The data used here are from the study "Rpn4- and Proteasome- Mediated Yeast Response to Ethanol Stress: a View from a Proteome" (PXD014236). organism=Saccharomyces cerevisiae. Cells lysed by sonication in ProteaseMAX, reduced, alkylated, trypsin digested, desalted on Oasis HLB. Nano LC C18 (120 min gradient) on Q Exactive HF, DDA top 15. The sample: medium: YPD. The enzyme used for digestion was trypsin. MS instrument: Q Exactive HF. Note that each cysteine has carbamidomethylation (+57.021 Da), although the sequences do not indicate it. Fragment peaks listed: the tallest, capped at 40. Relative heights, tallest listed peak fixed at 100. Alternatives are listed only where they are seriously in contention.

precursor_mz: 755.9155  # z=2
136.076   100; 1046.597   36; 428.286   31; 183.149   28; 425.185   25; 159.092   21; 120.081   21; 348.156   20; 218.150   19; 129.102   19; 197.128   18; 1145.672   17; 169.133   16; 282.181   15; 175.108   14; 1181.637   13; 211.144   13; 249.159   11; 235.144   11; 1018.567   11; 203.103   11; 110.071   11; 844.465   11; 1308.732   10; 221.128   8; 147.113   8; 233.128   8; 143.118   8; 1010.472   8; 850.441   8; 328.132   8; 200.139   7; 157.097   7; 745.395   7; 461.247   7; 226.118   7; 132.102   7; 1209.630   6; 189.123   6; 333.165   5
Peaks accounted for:
132.102: y1
136.076: immonium Y
175.108: a2
189.123: y2
203.103: b2
348.156: b3-H2O
850.441: b7
1046.597: y9
1145.672: y10
1181.637: a10
1209.630: b10
1308.732: y11
Assignment: TTYVTQRPVYLGL
Est. probability: 99%
Runners-up: n/a
Formula: C70H111N17O20
Theoretical neutral mass: 1509.8191 Da
Share of listed intensity explained: 40%
Bond coverage: 7 of 12
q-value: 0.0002
Protein: Pyruvate decarboxylase isozyme 1 (PDC1, P06169)
Position in protein: 155-167
Neutral mass: 1509.816 Da
Cleavage: one end was not made by the enzyme
Stretches of unproven order: T5-R7, P8-Y10